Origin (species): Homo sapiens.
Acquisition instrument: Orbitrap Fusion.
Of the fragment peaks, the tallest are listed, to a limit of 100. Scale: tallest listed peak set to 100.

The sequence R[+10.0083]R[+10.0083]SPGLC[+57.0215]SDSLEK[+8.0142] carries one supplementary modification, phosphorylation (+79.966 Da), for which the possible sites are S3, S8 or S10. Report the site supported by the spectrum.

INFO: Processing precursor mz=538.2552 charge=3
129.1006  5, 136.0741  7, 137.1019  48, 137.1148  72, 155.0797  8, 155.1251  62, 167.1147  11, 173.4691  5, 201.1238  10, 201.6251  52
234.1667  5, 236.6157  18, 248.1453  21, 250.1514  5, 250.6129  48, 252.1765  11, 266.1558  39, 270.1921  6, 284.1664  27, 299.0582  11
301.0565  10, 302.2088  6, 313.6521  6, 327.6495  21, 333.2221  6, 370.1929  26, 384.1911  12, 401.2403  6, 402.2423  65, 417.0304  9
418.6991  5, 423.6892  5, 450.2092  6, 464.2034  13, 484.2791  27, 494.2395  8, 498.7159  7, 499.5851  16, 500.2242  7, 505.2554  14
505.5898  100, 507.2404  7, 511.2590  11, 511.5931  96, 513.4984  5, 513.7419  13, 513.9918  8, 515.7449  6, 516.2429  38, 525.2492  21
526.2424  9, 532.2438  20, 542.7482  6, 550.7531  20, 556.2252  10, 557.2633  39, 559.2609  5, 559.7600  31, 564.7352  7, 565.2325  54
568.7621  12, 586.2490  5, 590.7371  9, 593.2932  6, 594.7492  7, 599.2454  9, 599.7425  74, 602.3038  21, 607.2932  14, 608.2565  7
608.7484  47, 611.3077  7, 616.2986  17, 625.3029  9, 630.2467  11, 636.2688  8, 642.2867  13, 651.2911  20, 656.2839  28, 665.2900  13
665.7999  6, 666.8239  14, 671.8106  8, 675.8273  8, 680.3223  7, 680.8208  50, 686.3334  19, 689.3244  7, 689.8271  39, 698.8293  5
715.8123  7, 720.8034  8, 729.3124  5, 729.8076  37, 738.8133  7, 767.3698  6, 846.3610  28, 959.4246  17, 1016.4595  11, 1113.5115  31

The modification is on S3: R[+10.0083]R[+10.0083]S[+79.9663]PGLC[+57.0215]SDSLEK[+8.0142]. The ions b3++ at 250.6129, y10++ at 557.2633 and y10 at 1113.5115 fit S3 and not S8. The observation of b3++ at 250.6129, y10++ at 557.2633 and b9++ at 565.2325 is consistent with S3 and inconsistent with S10.

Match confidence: firm, 99%
Fragment annotation:
  137.1148 y1-H2O
  155.0797 int PG
  155.1251 y1
  167.1147 b2++
  201.1238 int SL
  201.6251 b3-H3PO4++
  250.1514 b4-H3PO4++
  250.6129 b3++
  266.1558 y2-H2O
  284.1664 y2
  327.6495 b5++
  333.2221 b2
  384.1911 b6++
  402.2423 b3-H3PO4
  423.6892 y7++
  464.2034 b7++
  484.2791 y4
  498.7159 b8-H2O++
  500.2242 b3
  505.5898 precursor-H3PO4+++
  516.2429 b9-H3PO4++
  532.2438 precursor-H2O+++
  556.2252 b9-H2O++
  557.2633 y10++
  559.7600 b10-H3PO4++
  565.2325 b9++
  599.7425 b10-H2O++
  608.7484 b10++
  616.2986 b11-H3PO4++
  630.2467 int PGLC[+57.0215]SD
  656.2839 b11-H2O++
  665.2900 b11++
  665.7999 b11++ isotope
  680.8208 b12-H3PO4++
  686.3334 y6
  720.8034 b12-H2O++
  729.8076 b12++
  767.3698 b6
  846.3610 y7
  1016.4595 y9
  1113.5115 y10